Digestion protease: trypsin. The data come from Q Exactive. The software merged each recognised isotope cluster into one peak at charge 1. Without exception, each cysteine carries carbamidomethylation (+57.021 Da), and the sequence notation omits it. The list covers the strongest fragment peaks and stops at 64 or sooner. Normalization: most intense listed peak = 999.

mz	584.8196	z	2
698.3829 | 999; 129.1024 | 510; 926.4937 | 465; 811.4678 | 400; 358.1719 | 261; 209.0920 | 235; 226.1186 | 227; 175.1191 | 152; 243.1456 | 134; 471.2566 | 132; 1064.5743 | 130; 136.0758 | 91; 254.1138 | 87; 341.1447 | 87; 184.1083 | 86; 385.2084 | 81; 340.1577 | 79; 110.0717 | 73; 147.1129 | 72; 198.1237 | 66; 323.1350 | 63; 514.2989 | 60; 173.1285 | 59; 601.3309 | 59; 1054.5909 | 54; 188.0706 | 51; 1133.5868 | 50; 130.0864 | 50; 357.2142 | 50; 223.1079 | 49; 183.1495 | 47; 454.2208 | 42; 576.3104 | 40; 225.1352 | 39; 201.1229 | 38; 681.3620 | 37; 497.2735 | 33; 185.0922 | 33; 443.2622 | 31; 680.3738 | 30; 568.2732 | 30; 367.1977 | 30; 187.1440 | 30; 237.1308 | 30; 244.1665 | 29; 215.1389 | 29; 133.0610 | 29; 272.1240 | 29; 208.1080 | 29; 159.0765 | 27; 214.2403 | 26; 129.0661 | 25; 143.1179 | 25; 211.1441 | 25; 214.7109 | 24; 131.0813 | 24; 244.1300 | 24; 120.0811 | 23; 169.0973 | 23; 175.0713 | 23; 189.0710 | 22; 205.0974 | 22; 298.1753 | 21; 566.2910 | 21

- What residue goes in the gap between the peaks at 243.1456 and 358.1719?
  Peak-to-peak difference 115.0263; matches aspartate (D), residue mass 115.0269.

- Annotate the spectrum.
  m/z 175.1191: y(1) +R
m/z 514.2989: y(4) +PIE
m/z 601.3309: y(5) +S
m/z 698.3829: y(6) +P
m/z 811.4678: y(7) +L
m/z 926.4937: y(8) +D
m/z 1054.5909: y(9) +K
m/z 243.1456: b(2) +NK
m/z 358.1719: b(3) +D
m/z 471.2566: b(4) +L
m/z 497.2735: y(4)-NH3
m/z 680.3738: y(6)-H2O
m/z 681.3620: y(6)-NH3
m/z 225.1352: b(2)-H2O
m/z 226.1186: b(2)-NH3
m/z 340.1577: b(3)-H2O
m/z 341.1447: b(3)-NH3
m/z 443.2622: a(4)
m/z 576.3104: p-NH3(2+)
m/z 183.1495: internal LP-CO
m/z 185.0922: internal PS
m/z 211.1441: internal LP
m/z 244.1300: internal KD
m/z 298.1753: internal LPS
m/z 357.2142: internal KDL

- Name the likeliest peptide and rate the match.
  1. NKDLPSPIER (99%)

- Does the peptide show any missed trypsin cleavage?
  Yes, 1; the enzyme did not cut after K2.

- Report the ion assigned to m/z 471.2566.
  m/z 471.2566 is identified as b(4), representing the first 4 residues (NKDL), charge 1+.